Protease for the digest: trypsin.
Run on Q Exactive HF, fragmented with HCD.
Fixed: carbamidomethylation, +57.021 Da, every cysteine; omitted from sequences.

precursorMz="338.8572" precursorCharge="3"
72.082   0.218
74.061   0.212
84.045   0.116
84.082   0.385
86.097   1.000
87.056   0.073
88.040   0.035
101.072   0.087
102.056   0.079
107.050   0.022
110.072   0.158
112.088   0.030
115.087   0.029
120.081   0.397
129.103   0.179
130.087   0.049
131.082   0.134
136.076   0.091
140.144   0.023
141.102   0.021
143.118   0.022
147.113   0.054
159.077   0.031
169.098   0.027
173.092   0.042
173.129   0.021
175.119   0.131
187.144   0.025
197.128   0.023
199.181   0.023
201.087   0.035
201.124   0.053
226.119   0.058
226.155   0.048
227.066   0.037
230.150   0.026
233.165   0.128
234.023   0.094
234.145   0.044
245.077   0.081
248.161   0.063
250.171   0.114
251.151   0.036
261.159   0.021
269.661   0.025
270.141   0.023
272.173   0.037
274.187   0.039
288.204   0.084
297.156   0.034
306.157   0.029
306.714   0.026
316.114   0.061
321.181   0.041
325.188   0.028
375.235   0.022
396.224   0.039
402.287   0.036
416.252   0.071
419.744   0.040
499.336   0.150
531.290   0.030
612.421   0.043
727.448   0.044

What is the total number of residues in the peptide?
Number of residues: 9.

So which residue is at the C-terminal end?
Arginine, R.

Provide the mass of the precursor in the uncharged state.
The calculation (m/z − 1.00728) × 3 returns 1013.550 Da.

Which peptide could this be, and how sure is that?
SAEDLPKVR (prob. 99%)

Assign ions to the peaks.
175.119 (y1) | 274.187 (y2) | 402.287 (y3) | 499.336 (y4) | 250.171 (y4++) | 612.421 (y5) | 306.714 (y5++) | 727.448 (y6) | 159.077 (b2) | 419.744 (y7-H2O++) | 131.082 (a2) | 316.114 (AED internal) | 72.082 (imm V) | 84.045 (imm E-H2O) | 84.082 (imm K-NH3) | 86.097 (imm L/I) | 88.040 (imm D) | 102.056 (imm E) | 112.088 (imm R-NH3)

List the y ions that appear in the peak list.
y1, y2, y3, y4, y5 and y6.

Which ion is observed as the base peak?
m/z 86.097 is imm L/I: the immonium ion of leucine or isoleucine.

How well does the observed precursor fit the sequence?
The mass error is -0.8 ppm, as the calculated m/z is 338.8575.

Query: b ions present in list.
b2.